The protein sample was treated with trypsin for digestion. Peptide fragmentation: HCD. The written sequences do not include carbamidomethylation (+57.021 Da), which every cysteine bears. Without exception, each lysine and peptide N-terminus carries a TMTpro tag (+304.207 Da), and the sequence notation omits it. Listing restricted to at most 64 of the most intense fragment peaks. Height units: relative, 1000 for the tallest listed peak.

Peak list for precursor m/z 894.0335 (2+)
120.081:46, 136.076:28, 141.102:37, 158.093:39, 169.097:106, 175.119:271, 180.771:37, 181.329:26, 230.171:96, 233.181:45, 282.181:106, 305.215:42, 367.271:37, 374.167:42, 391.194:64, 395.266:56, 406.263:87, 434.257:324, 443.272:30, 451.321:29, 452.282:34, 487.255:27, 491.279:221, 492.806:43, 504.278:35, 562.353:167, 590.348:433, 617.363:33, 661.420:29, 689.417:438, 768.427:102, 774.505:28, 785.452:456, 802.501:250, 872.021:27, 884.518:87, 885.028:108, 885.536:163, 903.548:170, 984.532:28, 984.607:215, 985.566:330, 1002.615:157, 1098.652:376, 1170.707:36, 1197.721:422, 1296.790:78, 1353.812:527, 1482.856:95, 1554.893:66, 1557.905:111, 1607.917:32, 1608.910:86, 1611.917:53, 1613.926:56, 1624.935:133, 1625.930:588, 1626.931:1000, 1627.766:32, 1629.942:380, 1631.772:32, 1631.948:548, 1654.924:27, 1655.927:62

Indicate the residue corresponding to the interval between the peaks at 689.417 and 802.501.
The residue matching the gap of 113.084 is leucine or isoleucine (L/I), residue mass 113.084.

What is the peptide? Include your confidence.
EGVVITVPAIISER (99%)

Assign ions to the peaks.
y1 = 175.119, y3 = 391.194, y4 = 504.278, y5 = 617.363, y7 = 785.452, y8 = 884.518, y9 = 985.566, y10 = 1098.652, y11 = 1197.721, y12 = 1296.790, y13 = 1353.812, b1 = 434.257, b2 = 491.279, b3 = 590.348, b4 = 689.417, b5 = 802.501, b6 = 903.548, b7 = 1002.615, b9 = 1170.707, y1-NH3 = 158.093, y3-NH3 = 374.167, y4-NH3 = 487.255, y7-NH3 = 768.427, b7-H2O = 984.607, a1 = 406.263, a3 = 562.353, a4 = 661.420, a5 = 774.505, prec-H2O++ = 885.028, internal PA-CO = 141.102, internal PA = 169.097, internal PAI = 282.181, internal PAII = 395.266, intact tag = 305.215, prec-H2O++ M+1 = 885.536

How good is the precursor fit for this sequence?
Theoretical m/z 894.0335; mass error 0.0 ppm.